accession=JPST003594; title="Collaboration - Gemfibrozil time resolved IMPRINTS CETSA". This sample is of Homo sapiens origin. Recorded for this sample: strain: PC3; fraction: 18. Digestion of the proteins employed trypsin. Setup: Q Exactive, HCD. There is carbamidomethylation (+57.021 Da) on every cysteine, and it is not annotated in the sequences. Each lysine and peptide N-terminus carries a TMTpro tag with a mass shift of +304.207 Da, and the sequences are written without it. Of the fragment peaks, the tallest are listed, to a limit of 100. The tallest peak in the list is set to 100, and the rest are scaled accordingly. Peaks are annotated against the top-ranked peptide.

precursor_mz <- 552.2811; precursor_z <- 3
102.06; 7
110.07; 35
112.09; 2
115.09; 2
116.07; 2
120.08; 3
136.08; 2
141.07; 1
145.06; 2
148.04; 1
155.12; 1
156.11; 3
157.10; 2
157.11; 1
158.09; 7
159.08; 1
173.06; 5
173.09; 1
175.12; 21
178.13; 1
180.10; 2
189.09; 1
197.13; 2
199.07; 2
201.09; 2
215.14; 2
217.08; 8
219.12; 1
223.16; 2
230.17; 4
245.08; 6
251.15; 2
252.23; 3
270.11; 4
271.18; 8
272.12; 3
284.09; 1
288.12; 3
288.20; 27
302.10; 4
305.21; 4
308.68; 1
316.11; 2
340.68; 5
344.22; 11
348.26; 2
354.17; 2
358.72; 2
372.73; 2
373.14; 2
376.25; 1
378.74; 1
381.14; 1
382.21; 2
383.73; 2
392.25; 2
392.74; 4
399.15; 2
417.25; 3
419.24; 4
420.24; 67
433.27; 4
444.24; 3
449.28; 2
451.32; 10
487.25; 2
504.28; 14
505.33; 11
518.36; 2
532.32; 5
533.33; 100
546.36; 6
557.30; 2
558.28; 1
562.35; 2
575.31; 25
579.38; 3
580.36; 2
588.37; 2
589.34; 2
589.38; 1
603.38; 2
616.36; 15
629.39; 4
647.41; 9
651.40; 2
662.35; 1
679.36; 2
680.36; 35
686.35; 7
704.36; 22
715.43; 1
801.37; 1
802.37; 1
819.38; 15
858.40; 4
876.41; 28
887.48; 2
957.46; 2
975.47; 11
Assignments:
b2+: 533.33
b1+: 420.24
b3+: 680.36
y8+: 876.41
y2+: 288.20
y5+: 575.31
y6+: 704.36
y1+: 175.12
b3-CH4SO+: 616.36
y7+: 819.38
y4+: 504.28
y9+: 975.47
a2+: 505.33
y2-NH3+: 271.18
SE internal: 217.08
y1-NH3+: 158.09
y6-H2O+: 686.35
Imm-E: 102.06
DE internal: 245.08
GD internal: 173.06
whole tag: 305.21
EAS-H2O internal: 270.11
y8-H2O+: 858.40
GDE internal: 302.10
VGD internal: 272.12
y3+: 417.25
EAS internal: 288.12
SE-H2O internal: 199.07
DEA internal: 316.11
Imm-R-NH3: 112.09
EA internal: 201.09
y4-NH3+: 487.25
GD-CO internal: 145.06
VG internal: 157.10
y5-H2O+: 557.30
a1+: 392.25
y9-H2O+: 957.46
b6-CH4SO+: 887.48
GDEA internal: 373.14
b3-H2O+: 662.35
y7-H2O+: 801.37
AS internal: 159.08
y1-H2O+: 157.11
y5-NH3+: 558.28
AS-H2O internal: 141.07
EA-CO internal: 173.09
y7-NH3+: 802.37
b4-CH4SO+: 715.43
GDE-H2O internal: 284.09
SE-CO internal: 189.09
Likeliest peptide: DLM(+15.99)VGDEASELR
How sure: 0.99
Mods: oxidation on M3; Chemical formula: C62[13C]7H116N16[15N]2O26S; Backbone bonds with an ion: 11 of 11; Species: Homo sapiens; Order not fixed by the main ion series: none